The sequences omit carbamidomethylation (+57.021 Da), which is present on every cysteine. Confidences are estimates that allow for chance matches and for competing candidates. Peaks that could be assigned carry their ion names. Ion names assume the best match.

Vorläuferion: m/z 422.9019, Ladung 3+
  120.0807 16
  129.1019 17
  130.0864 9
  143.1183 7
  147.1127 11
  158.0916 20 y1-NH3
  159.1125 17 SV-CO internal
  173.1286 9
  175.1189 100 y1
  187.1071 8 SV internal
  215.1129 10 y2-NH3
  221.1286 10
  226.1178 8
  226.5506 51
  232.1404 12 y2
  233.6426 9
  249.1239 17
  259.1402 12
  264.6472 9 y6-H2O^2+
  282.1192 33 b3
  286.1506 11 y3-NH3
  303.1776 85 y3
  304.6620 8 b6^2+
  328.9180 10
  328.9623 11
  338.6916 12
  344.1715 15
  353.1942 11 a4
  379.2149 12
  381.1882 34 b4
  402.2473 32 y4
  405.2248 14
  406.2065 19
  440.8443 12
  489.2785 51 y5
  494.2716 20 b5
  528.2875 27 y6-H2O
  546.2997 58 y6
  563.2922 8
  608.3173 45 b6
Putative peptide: SGHVINLGSVAGR
Reliability: 0.99
Mods: none
Explained intensity: 67%
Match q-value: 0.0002

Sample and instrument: Sampled organism(s): Fomitopsis pinicola. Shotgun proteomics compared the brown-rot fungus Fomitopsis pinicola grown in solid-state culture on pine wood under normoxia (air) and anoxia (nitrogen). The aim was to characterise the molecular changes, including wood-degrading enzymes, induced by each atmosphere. Digestion: trypsin. Spectrometer: Orbitrap Exploris 480.